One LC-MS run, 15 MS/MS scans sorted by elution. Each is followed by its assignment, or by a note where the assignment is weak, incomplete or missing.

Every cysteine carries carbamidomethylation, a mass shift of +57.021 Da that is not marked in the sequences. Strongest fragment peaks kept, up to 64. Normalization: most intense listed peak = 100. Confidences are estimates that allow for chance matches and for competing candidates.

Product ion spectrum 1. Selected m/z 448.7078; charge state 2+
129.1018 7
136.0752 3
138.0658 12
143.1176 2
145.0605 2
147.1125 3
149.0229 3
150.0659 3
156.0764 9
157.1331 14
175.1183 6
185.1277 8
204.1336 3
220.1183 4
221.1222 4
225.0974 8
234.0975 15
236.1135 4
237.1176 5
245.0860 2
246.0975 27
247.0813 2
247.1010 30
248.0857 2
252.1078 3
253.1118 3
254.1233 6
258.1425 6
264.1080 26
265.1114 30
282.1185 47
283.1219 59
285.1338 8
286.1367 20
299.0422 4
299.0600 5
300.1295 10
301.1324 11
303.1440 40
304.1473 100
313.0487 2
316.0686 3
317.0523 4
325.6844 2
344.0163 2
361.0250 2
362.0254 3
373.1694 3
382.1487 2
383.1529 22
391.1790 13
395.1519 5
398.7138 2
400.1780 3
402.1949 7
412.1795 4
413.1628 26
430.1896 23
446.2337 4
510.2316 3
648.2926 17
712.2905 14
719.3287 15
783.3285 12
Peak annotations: 175.1183 is y1 +R, 510.2316 is y4 +M(ox)TS, 712.2905 is y6 +SD, 783.3285 is y7 +A, 185.1277 is b2 +IA, 446.2337 is y4-CH4SO, 648.2926 is y6-CH4SO, 719.3287 is y7-CH4SO, 157.1331 is a2
Proposed peptide: IASDM(ox)TSR
Chance of being right: 0.50
Alternatives: none in contention
Measured neutral mass: 895.401 Da

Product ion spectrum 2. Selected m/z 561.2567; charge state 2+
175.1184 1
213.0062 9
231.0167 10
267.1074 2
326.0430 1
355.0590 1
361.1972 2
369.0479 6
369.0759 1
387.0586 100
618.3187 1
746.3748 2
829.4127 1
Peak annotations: 175.1184 is y1 +R
Proposed peptide: LTQTDTGDDR
Chance of being right: 0.40
Alternatives: none in contention
Measured neutral mass: 1120.499 Da

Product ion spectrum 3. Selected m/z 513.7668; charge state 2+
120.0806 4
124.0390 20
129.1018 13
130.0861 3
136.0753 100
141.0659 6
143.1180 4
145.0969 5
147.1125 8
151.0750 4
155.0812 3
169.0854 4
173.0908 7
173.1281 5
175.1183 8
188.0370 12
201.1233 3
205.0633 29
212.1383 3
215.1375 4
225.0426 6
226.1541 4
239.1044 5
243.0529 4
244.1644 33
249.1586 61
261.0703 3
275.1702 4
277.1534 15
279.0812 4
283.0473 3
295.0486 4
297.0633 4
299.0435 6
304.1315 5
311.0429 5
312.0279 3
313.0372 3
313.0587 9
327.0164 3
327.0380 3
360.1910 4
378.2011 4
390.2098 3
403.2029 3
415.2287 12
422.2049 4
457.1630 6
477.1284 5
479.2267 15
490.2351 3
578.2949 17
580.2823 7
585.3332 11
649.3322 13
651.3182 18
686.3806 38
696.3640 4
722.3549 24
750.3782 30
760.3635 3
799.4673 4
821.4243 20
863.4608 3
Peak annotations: 147.1125 is y1 +K, 275.1702 is y3 +GA, 422.2049 is y4 +M(ox), 479.2267 is y5 +G, 578.2949 is y6 +V, 649.3322 is y7 +A, 750.3782 is y8 +T, 863.4608 is y9 +L, 277.1534 is b2 +YL, 378.2011 is b3 +T, 129.1018 is y1-H2O, 130.0861 is y1-NH3, 201.1233 is y2-NH3, 415.2287 is y5-CH4SO, 585.3332 is y7-CH4SO, 686.3806 is y8-CH4SO, 799.4673 is y9-CH4SO, 360.1910 is b3-H2O, 249.1586 is a2, 145.0969 is TA-CO internal, 155.0812 is TA-H2O internal, 173.0908 is TA internal, 205.0633 is GM(ox) internal, 215.1375 is LT internal, 304.1315 is VGM(ox) internal, 136.0753 is Imm-Y
Proposed peptide: YLTAVGM(ox)GAK
Chance of being right: 0.99
Alternatives: none in contention
PTMs: oxidation on M7
Precursor error: -2.5 ppm
Measured neutral mass: 1025.519 Da

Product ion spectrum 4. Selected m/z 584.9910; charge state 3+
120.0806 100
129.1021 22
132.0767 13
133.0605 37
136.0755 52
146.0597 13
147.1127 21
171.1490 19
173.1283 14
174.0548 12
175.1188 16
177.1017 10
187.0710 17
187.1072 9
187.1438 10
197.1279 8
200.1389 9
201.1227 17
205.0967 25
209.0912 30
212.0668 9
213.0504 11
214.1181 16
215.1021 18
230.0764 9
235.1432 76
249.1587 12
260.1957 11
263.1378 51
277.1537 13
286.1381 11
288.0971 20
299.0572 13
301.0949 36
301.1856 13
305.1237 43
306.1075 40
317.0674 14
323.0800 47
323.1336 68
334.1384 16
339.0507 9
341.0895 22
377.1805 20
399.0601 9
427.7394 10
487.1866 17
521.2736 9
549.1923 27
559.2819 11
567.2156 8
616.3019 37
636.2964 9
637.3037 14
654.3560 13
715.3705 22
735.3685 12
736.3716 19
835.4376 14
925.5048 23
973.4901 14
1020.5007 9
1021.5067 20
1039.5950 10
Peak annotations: 147.1127 is y1 +K, 559.2819 is y6, 616.3019 is y7 +G, 715.3705 is y8 +V, 654.3560 is b6, 427.7394 is b8²⁺ +VT, 925.5048 is b9 +A, 129.1021 is y1-H2O, 187.1072 is y2-NH3, 197.1279 is b2-H2O, 187.1438 is a2
Proposed peptide: TLRPGEVTALVGPNGSGK
Chance of being right: 0.90
Alternatives: none in contention
PTMs: none
Precursor error: -1.0 ppm
Measured neutral mass: 1751.951 Da

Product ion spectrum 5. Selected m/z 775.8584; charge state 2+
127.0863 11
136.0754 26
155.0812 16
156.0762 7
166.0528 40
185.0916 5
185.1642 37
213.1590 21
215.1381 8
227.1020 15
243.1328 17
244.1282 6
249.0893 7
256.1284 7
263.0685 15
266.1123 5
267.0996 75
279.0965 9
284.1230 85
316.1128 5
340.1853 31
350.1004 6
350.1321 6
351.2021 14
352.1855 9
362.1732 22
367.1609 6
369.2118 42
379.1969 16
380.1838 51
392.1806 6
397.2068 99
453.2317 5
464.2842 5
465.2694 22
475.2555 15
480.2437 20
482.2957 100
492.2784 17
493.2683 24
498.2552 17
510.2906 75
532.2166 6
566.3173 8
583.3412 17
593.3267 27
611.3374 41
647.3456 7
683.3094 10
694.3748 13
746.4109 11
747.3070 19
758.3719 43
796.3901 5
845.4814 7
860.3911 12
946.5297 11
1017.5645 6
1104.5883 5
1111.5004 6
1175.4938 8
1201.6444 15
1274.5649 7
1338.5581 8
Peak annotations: 156.0762 is y1 +H, 532.2166 is y4 +M(ox)QT, 747.3070 is y6 +SQ, 860.3911 is y7 +L, 1175.4938 is y10 +DAE, 1338.5581 is y11 +Y, 213.1590 is b2 +VL, 683.3094 is y6-CH4SO, 796.3901 is y7-CH4SO, 1111.5004 is y10-CH4SO, 1274.5649 is y11-CH4SO, 185.1642 is a2, 136.0754 is Imm-Y
Proposed peptide: VLYDAELSQM(ox)QTH
Chance of being right: 0.80
Alternatives: none in contention
Measured neutral mass: 1549.702 Da

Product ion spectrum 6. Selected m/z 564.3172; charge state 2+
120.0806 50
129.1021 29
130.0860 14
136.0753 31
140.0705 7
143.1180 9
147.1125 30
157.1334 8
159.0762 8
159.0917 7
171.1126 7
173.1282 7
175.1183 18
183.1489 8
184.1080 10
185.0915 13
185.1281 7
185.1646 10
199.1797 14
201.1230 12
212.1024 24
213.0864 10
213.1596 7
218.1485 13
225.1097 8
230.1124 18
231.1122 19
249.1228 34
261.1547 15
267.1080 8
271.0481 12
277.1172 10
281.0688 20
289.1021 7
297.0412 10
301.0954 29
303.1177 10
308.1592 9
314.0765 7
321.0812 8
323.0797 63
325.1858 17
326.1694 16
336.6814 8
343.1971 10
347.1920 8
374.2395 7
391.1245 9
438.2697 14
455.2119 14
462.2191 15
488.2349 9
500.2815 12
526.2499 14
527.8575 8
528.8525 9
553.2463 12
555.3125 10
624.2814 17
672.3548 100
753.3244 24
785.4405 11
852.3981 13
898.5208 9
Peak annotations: 147.1125 is y1 +K, 218.1485 is y2 +A, 347.1920 is y3 +E, 462.2191 is y4 +D, 672.3548 is y6 +PI, 336.6814 is y6²⁺, 785.4405 is y7 +I, 898.5208 is y8 +L, 230.1124 is b2 +QT, 343.1971 is b3 +L, 129.1021 is y1-H2O, 130.0860 is y1-NH3, 201.1230 is y2-NH3, 212.1024 is b2-H2O, 213.0864 is b2-NH3, 325.1858 is b3-H2O, 326.1694 is b3-NH3, 438.2697 is b4-H2O, 555.3125 is parent-H2O²⁺, 455.2119 is PIDE internal, 526.2499 is PIDEA internal
Proposed peptide: QTLIPIDEAK
Chance of being right: 0.99
Alternatives: none in contention
PTMs: none
Precursor error: -3.1 ppm
Measured neutral mass: 1126.620 Da

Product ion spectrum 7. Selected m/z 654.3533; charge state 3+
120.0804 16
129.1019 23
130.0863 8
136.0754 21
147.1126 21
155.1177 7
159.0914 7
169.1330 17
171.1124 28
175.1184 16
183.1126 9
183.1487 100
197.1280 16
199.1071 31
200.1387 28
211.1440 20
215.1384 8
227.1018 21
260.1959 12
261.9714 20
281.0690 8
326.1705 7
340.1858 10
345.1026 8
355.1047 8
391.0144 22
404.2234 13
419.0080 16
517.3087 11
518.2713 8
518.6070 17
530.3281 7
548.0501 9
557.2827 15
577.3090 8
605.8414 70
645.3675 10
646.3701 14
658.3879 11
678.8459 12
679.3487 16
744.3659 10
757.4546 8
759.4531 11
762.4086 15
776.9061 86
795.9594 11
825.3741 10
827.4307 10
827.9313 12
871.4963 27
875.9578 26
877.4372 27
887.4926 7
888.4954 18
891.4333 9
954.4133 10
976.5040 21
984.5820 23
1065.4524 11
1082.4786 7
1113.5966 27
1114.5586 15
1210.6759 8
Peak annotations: 175.1184 is y1 +R, 762.4086 is y8, 877.4372 is y9 +D, 976.5040 is y10 +V, 557.2827 is y11²⁺ +H, 678.8459 is y14²⁺ +GSV, 776.9061 is y16²⁺ +PV, 827.4307 is y17²⁺ +T, 875.9578 is y18²⁺ +P, 211.1440 is b2 +PI, 183.1487 is a2, 577.3090 is PVGSVH internal, 679.3487 is y14²⁺ iso1, 827.9313 is y17²⁺ iso1
Proposed peptide: PIPTPVGSVHVDSGASAITR
Chance of being right: 0.90
Alternatives: none in contention
PTMs: none
Precursor error: +0.1 ppm
Measured neutral mass: 1960.038 Da

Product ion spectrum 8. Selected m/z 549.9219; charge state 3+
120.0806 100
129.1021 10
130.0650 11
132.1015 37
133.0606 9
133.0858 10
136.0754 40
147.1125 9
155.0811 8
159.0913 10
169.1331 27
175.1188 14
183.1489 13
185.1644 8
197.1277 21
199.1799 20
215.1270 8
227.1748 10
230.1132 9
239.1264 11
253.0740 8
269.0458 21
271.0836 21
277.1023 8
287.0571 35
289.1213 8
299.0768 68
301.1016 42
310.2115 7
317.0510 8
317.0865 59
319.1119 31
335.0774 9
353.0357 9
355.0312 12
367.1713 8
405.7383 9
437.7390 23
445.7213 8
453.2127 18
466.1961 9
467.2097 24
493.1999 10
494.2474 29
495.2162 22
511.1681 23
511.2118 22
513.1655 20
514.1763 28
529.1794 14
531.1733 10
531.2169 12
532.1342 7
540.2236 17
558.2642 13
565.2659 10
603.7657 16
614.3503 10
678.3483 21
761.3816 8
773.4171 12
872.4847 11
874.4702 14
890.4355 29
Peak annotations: 132.1015 is y1 +L, 230.1132 is b2 +TQ, 367.1713 is b3 +H, 467.2097 is b8²⁺, 603.7657 is b10²⁺ +IC, 120.0806 is Imm-F, 136.0754 is Imm-Y
Proposed peptide: TQHLSNDHICYFL
Chance of being right: 0.55
Alternatives: none in contention
Measured neutral mass: 1646.744 Da

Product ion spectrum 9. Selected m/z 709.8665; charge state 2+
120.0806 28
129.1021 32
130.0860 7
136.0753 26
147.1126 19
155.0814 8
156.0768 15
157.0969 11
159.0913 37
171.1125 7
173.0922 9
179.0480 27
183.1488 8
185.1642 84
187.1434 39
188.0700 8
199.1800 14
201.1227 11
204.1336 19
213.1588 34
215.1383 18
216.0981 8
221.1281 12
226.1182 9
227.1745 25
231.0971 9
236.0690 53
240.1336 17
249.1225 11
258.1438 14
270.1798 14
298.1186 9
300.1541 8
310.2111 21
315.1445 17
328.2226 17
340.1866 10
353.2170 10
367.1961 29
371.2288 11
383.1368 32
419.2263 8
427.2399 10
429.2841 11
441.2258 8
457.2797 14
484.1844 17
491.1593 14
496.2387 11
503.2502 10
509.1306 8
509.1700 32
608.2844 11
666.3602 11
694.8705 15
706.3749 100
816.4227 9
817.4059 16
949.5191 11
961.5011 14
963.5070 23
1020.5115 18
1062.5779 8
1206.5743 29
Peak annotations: 147.1126 is y1 +K, 204.1336 is y2 +G, 367.1961 is y3 +Y, 496.2387 is y4 +E, 706.3749 is y6 +PI, 1020.5115 is y8 +WQ, 1206.5743 is y10 +GE, 213.1588 is b2 +VL, 270.1798 is b3 +G, 129.1021 is y1-H2O, 130.0860 is y1-NH3, 816.4227 is y7-H2O, 817.4059 is y7-NH3, 185.1642 is a2, 300.1541 is LGE internal, 340.1866 is PIE internal, 503.2502 is PIEY internal, 136.0753 is Imm-Y, 159.0913 is Imm-W
Proposed peptide: VLGEWQPIEYGK
Chance of being right: 0.99
Alternatives: none in contention
PTMs: none
Precursor error: -4.0 ppm
Measured neutral mass: 1417.718 Da

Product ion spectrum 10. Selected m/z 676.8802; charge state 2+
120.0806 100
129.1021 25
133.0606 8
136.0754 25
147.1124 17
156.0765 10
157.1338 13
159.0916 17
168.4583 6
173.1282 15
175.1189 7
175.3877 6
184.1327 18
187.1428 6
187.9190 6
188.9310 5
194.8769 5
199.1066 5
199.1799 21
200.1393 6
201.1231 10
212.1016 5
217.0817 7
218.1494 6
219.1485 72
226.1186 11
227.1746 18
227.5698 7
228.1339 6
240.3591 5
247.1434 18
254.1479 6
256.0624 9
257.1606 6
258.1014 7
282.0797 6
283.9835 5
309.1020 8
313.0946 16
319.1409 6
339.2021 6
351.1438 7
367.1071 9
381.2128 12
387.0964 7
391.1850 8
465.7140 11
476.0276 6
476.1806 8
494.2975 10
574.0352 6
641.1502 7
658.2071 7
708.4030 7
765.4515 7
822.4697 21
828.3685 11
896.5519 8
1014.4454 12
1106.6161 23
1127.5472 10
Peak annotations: 147.1124 is y1 +K, 218.1494 is y2 +A, 381.2128 is y3 +Y, 494.2975 is y4 +L, 765.4515 is y7 +GTI, 822.4697 is y8 +G, 1106.6161 is y12, 247.1434 is b2 +FV, 129.1021 is y1-H2O, 200.1393 is y2-H2O, 201.1231 is y2-NH3, 219.1485 is a2, 199.1799 is IL-CO internal, 227.1746 is IL internal, 228.1339 is GGI internal, 120.0806 is Imm-F, 136.0754 is Imm-Y
Proposed peptide: FVGGGIGGTILYAK
Chance of being right: 0.99
Alternatives: none in contention
PTMs: none
Precursor error: -3.1 ppm
Measured neutral mass: 1351.746 Da

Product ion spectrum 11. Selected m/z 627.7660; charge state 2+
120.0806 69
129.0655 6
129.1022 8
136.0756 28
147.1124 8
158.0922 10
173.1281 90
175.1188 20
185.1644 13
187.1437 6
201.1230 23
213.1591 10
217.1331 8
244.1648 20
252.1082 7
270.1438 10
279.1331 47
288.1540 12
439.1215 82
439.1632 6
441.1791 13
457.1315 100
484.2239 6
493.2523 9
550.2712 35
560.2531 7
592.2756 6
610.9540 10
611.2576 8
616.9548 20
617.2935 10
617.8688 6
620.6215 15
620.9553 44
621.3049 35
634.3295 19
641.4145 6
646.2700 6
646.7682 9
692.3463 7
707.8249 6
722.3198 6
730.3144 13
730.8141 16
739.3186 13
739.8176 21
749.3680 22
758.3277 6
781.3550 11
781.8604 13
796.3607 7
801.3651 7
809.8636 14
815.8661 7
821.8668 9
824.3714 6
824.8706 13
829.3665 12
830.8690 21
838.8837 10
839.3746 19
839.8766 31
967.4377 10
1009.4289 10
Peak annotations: 279.1331 is y2 +PY, 252.1082 is b2 +HN, 611.2576 is b5 +IMD, 758.3277 is b6 +F, 829.3665 is b7 +A, 801.3651 is a7, 120.0806 is Imm-F, 136.0756 is Imm-Y
Proposed peptide: HNIMDFAM(ox)PY
Chance of being right: 0.65
Alternatives: none in contention
Measured neutral mass: 1253.517 Da

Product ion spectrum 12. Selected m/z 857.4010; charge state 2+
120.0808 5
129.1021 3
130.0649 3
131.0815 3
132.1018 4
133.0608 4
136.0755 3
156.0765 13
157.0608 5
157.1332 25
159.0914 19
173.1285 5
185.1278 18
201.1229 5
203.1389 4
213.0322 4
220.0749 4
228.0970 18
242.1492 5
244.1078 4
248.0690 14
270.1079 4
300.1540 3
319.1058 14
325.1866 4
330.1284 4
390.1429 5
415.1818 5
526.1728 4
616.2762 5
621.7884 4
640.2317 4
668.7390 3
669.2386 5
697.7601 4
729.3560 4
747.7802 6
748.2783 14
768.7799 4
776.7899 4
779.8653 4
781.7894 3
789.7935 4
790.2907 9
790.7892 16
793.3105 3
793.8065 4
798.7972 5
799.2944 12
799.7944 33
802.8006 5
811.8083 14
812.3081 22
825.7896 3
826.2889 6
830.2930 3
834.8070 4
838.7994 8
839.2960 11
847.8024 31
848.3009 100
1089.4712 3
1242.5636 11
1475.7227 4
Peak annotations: 156.0765 is y1 +H, 616.2762 is y5, 729.3560 is y6 +L, 1242.5636 is y11, 621.7884 is y11²⁺, 185.1278 is b2 +AI, 242.1492 is b3 +G, 325.1866 is b4-H2O, 157.1332 is a2
Proposed peptide: AIGTEPDSDVLSEIMH
Chance of being right: 0.85
Alternatives: none in contention
PTMs: none
Precursor error: -3.1 ppm
Measured neutral mass: 1712.787 Da

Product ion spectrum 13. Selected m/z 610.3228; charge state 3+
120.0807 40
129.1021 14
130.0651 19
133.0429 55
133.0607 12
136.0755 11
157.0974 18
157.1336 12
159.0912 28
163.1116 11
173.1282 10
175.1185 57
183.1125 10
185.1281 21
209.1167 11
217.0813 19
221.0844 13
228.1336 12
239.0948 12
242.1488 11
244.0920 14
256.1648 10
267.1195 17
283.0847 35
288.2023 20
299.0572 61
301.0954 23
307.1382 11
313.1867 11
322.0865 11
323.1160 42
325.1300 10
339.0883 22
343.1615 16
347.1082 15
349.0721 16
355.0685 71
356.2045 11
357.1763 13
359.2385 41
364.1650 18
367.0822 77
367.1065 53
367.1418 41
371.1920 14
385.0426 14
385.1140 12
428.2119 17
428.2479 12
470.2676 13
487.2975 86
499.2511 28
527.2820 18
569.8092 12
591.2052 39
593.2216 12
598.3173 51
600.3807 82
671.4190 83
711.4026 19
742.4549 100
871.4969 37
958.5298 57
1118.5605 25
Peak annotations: 175.1185 is y1 +R, 288.2023 is y2 +I, 359.2385 is y3 +A, 487.2975 is y4 +Q, 600.3807 is y5 +L, 671.4190 is y6 +A, 742.4549 is y7 +A, 871.4969 is y8 +E, 958.5298 is y9 +S, 1118.5605 is y10 +C, 157.0974 is b2 +VG, 228.1336 is b3 +A, 343.1615 is b4 +D, 527.2820 is b6 +LA, 598.3173 is b7 +A, 711.4026 is b8 +L, 470.2676 is y4-NH3, 129.1021 is a2, 157.1336 is LA-CO internal, 185.1281 is LA internal, 217.0813 is SE internal, 242.1488 is LQ internal, 244.0920 is GAD internal, 256.1648 is LAA internal, 313.1867 is ALQ internal, 357.1763 is GADL internal, 371.1920 is ADLA internal, 133.0429 is Imm-C(cam)
Proposed peptide: VGADLAALCSEAALQAIR
Chance of being right: 0.99
Alternatives: none in contention
PTMs: only the fixed ones
Precursor error: -2.6 ppm
Measured neutral mass: 1827.947 Da

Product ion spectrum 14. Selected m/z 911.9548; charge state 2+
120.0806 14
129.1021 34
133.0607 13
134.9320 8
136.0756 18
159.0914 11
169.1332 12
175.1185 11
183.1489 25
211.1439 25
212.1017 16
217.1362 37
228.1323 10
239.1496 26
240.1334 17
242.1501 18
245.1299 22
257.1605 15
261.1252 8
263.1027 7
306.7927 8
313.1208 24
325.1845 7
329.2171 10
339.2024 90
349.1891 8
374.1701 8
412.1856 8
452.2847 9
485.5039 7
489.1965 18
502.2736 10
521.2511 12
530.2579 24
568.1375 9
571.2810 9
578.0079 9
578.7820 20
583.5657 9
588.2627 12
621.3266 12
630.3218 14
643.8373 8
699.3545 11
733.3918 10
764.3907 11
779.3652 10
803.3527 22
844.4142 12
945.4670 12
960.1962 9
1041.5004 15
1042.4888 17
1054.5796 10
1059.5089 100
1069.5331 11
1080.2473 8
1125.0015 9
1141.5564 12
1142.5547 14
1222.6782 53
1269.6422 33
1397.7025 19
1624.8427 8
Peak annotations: 313.1208 is y2 +MY, 257.1605 is b2 +KQ, 630.3218 is b5 +PFE, 844.4142 is b7 +DV, 945.4670 is b8 +T, 1059.5089 is b9 +N, 530.2579 is b9²⁺, 578.7820 is b10²⁺ +P, 1269.6422 is b11 +L, 1397.7025 is b12 +Q, 699.3545 is b12²⁺, 239.1496 is b2-H2O, 240.1334 is b2-NH3, 1041.5004 is b9-H2O, 1042.4888 is b9-NH3, 521.2511 is b9-H2O²⁺, 325.1845 is NPL internal, 339.2024 is PLQ internal, 374.1701 is PFE internal, 452.2847 is PLQI internal, 489.1965 is PFED internal, 588.2627 is PFEDV internal, 120.0806 is Imm-F, 136.0756 is Imm-Y
Proposed peptide: KQPFEDVTNPLQIMY
Chance of being right: 0.99
Alternatives: none in contention
PTMs: none
Precursor error: -1.1 ppm
Measured neutral mass: 1821.895 Da

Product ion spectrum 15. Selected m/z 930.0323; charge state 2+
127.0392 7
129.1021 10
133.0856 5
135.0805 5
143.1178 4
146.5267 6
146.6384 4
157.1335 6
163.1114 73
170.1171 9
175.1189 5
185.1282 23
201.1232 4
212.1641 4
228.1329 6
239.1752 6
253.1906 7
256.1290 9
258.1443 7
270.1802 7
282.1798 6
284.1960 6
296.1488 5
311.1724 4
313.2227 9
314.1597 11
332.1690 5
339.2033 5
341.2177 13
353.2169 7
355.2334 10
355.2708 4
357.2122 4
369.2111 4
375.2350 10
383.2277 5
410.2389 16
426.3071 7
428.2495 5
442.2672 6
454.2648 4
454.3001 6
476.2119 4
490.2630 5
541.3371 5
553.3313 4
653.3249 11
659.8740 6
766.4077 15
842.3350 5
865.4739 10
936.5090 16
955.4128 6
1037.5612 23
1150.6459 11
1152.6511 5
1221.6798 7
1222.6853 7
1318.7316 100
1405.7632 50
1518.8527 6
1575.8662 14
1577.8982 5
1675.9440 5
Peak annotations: 175.1189 is y1 +R, 375.2350 is y3 +LS, 490.2630 is y4 +D, 653.3249 is y5 +Y, 766.4077 is y6 +L, 865.4739 is y7 +V, 936.5090 is y8 +A, 1037.5612 is y9 +T, 1150.6459 is y10 +L, 1221.6798 is y11 +A, 1318.7316 is y12 +P, 659.8740 is y12²⁺, 1405.7632 is y13 +S, 1518.8527 is y14 +L, 1575.8662 is y15 +G, 185.1282 is b2 +LA, 284.1960 is b3 +V, 341.2177 is b4 +G, 454.3001 is b5 +L, 541.3371 is b6 +S, 157.1335 is a2, 313.2227 is a4, 426.3071 is a5, 201.1232 is LS internal, 228.1329 is AVG internal, 256.1290 is SPA internal, 258.1443 is GLS internal, 270.1802 is VGL internal, 282.1798 is PAL internal, 357.2122 is VGLS internal, 369.2111 is LSPA internal, 383.2277 is PALT internal, 454.2648 is PALTA internal, 553.3313 is PALTAV internal, 1222.6853 is y11 iso1
Proposed peptide: LAVGLSPALTAVLYDLSR
Chance of being right: 0.99
Alternatives: none in contention
PTMs: none
Precursor error: -3.4 ppm
Measured neutral mass: 1858.050 Da

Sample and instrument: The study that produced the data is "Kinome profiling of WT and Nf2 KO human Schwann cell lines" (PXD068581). The sample material stems from Homo sapiens. Experimental condition: strain: hTERT ipn02.3 2lambda Schwann cell line; material: cultured Schwann cells; genotype: NF2 knockout; clone: NF2 knockout clone 3; medium: DMEM with 10% fetal bovine serum; extract: multiplexed kinase inhibitor bead (MIB) enrichment. The sample was digested using trypsin. Instrument: Q Exactive HF, HCD.